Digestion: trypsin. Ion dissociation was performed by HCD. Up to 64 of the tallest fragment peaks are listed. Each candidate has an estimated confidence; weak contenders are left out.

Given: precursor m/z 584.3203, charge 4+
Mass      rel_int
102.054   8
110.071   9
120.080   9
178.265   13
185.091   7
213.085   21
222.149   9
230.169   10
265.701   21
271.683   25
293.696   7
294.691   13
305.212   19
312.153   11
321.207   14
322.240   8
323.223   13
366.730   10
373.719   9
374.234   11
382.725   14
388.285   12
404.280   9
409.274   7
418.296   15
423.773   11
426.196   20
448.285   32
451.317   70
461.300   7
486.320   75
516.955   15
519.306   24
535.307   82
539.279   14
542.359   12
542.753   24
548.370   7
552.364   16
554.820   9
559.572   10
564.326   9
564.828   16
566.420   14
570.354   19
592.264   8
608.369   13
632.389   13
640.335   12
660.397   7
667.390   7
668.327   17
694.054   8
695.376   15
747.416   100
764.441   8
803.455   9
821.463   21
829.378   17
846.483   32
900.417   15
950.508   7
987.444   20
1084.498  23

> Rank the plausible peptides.
(+304.21)-VDIDVPDVNIEGPDTK(+304.21)
Match probability: 99%

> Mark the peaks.
y1 451.317; y2 552.364; y3 667.390; y4 764.441; y4++ 382.725; y5 821.463; y6 950.508; b1 404.280; b2 519.306; b3 632.389; b4 747.416; b5 846.483; y4-H2O++ 373.719; y5-H2O 803.455; int(DVP) 312.153; int(PDVN) 426.196; int(PDVNI) 539.279; E immonium 102.054; intact tag 305.212

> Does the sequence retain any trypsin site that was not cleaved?
Missed cleavages: none.

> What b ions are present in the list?
b1, b2, b3, b4 and b5.

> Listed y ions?
y1, y2, y3, y4, y5 and y6.

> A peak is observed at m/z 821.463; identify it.
The ion observed at m/z 821.463 is y5. It represents the last 5 residues (GPDTK), charge 1+.